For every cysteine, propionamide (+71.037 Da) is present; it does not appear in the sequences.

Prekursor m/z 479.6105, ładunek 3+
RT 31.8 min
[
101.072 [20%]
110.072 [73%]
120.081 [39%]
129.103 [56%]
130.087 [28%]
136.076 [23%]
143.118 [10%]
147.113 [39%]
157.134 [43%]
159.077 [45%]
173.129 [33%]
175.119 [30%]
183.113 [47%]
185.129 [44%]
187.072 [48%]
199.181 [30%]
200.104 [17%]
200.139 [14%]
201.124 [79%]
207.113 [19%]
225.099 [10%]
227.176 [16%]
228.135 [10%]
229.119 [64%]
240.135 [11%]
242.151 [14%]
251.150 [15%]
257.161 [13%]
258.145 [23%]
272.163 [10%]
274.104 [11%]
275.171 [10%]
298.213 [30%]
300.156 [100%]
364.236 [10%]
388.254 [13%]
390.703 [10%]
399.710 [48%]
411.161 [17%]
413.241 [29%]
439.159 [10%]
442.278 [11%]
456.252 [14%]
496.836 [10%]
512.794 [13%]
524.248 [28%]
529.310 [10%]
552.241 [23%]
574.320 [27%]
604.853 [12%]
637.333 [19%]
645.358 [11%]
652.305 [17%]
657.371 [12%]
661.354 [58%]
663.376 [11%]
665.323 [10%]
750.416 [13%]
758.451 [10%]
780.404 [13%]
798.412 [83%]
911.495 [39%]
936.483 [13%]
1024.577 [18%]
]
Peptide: LDALLIHSGELQK
Confidence in the match: 99%
Not ruled out: none
Formula: C64H109N17O20
Error: +4.3 ppm
Bond coverage: 10 of 12
Stretches of unproven order: L1-D2, G9-E10
What each peak is:
| m/z | ion |
|---|---|
| 300.156 | b3+ |
| 798.412 | y7+ |
| 201.124 | a2+ |
| 110.072 | imm. H |
| 229.119 | b2+ |
| 661.354 | y6+ |
| 129.103 | y1-H2O+ |
| 187.072 | internal DA |
| 399.710 | y7++ |
| 159.077 | internal DA-CO |
| 185.129 | internal AL |
| 157.134 | internal AL-CO |
| 147.113 | y1+ |
| 911.495 | y8+ |
| 298.213 | internal ALL |
| 199.181 | internal LL-CO |
| 413.241 | b4+ |
| 130.087 | y1-NH3+ |
| 574.320 | y5+ |
| 258.145 | y2-NH3+ |
| 101.072 | imm. Q |
| 1024.577 | y9+ |
| 411.161 | internal HSGE |
| 227.176 | internal LL |
| 251.150 | internal IH |
| 456.252 | y8++ |
| 242.151 | internal LQ |
| 780.404 | y7-H2O+ |
| 257.161 | y2-H2O+ |
| 388.254 | y3+ |
| 512.794 | y9++ |
| 604.853 | y11++ |
| 274.104 | internal SGE |
| 390.703 | y7-H2O++ |
| 758.451 | b7-H2O+ |
| 272.163 | a3+ |
| 275.171 | y2+ |
| 225.099 | internal HS |
| 364.236 | internal LIH |

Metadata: The peptides come from proteins digested with trypsin. The mass spectrometer was Q Exactive.